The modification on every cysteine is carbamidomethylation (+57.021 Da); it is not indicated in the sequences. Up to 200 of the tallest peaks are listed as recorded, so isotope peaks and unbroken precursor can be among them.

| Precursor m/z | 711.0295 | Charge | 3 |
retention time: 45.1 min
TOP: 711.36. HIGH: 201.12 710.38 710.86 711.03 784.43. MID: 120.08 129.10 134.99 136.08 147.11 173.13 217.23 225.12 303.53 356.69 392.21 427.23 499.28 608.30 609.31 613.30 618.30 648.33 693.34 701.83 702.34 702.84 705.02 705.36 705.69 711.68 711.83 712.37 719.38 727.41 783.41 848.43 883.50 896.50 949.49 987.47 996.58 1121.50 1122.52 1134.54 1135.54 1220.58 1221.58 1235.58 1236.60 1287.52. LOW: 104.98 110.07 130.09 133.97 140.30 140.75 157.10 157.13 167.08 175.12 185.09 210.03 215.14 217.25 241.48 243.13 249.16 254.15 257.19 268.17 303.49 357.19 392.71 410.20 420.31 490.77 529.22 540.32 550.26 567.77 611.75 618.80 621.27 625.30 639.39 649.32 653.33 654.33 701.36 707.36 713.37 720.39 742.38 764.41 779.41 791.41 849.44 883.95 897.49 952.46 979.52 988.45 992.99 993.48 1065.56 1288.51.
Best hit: RPTGSNVAITFSNHVNAW[Dioxidation]K
Certainty: fairly confident, 90%
Modified residues: dioxidation on W18
Formula: C93H143N29O29
Calculated mass: 2130.0606 Da
Error: +2.8 ppm
Bond coverage: 11 of 18
Observed mass: 2130.067 Da
Residues the ladder does not order: R1-N6, S12-H14
Marked peaks: prec^3+ M+1 at 711.36 | prec^3+ at 711.03 | b8 at 783.41 | prec-17^3+ at 705.36 | y10 at 1235.58 | y1 at 147.11 | y12-17^2+ at 701.83 | y1-18 at 129.10 | prec-17^3+ M+1 at 705.69 | y12-17^2+ M+1 at 702.34 | b6 at 613.30 | b7^2+ at 356.69 | F immonium at 120.08 | b8^2+ at 392.21 | y8 at 987.47 | b9 at 896.50 | b16^2+ at 848.43 | prec-18^3+ at 705.02 | y10^2+ at 618.30 | y9 at 1134.54 | y12-17^2+ M+2 at 702.84 | b10^2+ at 499.28 | y1-17 at 130.09 | y5 at 649.32 | y4 at 550.26 | H immonium at 110.07 | b8^2+ M+1 at 392.71 | b15^2+ at 791.41 | b7^2+ M+1 at 357.19 | b18^2+ M+1 at 993.48 | b10-17^2+ at 490.77 | y10^2+ M+1 at 618.80 | y9^2+ at 567.77 | b10-18 at 979.52 | b17^2+ at 883.95 | y12-18^2+ at 701.36 | b18^2+ at 992.99

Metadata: The biological material was derived from Cohnella sp. Recorded for this sample: strain: 56 VKM B-36720; genome: JAZDQE000000000; material: culture supernatant (secretome); extract: in-gel tryptic digest. For digestion, trypsin was used. Instrument = Q Exactive HF; fragmentation = HCD.